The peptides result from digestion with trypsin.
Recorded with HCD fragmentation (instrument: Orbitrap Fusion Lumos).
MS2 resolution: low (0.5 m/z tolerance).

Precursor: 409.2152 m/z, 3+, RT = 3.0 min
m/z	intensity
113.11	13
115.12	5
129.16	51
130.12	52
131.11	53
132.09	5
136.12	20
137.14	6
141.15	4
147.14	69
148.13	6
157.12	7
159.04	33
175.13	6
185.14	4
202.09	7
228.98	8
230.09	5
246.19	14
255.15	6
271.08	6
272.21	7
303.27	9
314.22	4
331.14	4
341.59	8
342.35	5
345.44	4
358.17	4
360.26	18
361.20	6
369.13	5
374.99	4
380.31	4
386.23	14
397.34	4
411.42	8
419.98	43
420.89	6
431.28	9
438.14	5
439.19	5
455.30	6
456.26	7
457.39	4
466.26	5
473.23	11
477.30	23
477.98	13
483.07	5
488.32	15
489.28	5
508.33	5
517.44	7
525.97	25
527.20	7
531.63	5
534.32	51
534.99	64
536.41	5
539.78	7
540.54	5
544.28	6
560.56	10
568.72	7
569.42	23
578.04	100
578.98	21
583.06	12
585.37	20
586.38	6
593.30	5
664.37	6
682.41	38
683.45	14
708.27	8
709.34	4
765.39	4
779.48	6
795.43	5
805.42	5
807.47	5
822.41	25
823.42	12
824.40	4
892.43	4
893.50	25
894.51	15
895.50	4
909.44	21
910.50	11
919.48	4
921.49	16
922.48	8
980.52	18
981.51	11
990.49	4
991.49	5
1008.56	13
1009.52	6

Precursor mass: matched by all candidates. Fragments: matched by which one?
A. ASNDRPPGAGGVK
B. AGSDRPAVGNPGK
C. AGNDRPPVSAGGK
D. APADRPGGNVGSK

Answer: A
Matches (b and y ions) = 19 for A, 6 for B, 10 for C and 5 for D.

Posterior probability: 99%
Ion assignments: 578.04 [y12++] | 147.14 [y1] | 131.11 [a2] | 130.12 [y1-NH3] | 534.32 [y11++] | 129.16 [y1-H2O] | 419.98 [y9++] | 682.41 [y8] | 159.04 [b2] | 477.30 [y10++] | 585.37 [y7] | 980.52 [b11] | 360.26 [y4] | 488.32 [y6] | 246.19 [y2] | 683.45 [y8 iso1] | 981.51 [b11 iso1] | 303.27 [y3] | 431.28 [y5] | 255.15 [b3-H2O] | 544.28 [b5] | 586.38 [y7 iso1] | 361.20 [y4 iso1] | 795.43 [b8] | 489.28 [y6 iso1]